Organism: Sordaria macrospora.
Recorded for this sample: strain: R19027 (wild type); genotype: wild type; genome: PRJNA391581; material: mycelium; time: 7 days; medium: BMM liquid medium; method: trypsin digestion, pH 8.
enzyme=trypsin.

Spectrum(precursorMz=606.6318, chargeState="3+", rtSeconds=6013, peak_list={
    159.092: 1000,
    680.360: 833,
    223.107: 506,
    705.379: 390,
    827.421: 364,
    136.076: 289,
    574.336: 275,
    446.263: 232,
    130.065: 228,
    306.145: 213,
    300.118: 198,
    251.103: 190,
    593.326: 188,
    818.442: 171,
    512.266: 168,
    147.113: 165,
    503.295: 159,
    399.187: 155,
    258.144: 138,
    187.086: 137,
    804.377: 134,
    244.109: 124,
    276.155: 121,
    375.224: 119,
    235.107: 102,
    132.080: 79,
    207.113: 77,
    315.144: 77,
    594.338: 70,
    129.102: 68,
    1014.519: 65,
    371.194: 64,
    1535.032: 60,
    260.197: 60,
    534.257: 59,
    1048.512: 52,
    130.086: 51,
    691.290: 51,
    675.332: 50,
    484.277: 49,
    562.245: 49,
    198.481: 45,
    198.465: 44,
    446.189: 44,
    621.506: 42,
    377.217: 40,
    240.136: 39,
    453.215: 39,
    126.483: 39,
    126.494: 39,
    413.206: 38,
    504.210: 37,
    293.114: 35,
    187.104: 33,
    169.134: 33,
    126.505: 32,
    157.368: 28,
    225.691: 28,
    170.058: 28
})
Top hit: SYVDGTFTELMAGWIK
P(correct): 90%
Chemical formula: C84H124N18O25S
Calculated mass: 1816.8706 Da
Error: +1.6 ppm
Explained intensity: 43%
Organism: Sordaria macrospora
Measured neutral mass: 1816.874 Da
Order taken from the database: S1-Y2, V3-L10, G13-W14
Matched peaks:
159.092 Imm-W
223.107 a2
705.379 y6
136.076 Imm-Y
574.336 y5
306.145 internal GTF
251.103 b2
147.113 y1
503.295 y4
315.144 internal AGW
129.102 y1-H2O
260.197 y2
130.086 y1-NH3
446.189 internal MAGW
504.210 b5-H2O
Probable second peptide in the scan: LPSDVYEWFSFAVEK (3+, m/z 606.30): y2 276.155, y3 375.224, b4 413.206, y4 446.263, y5 593.326, b6 675.332, y6 680.360, b7 804.377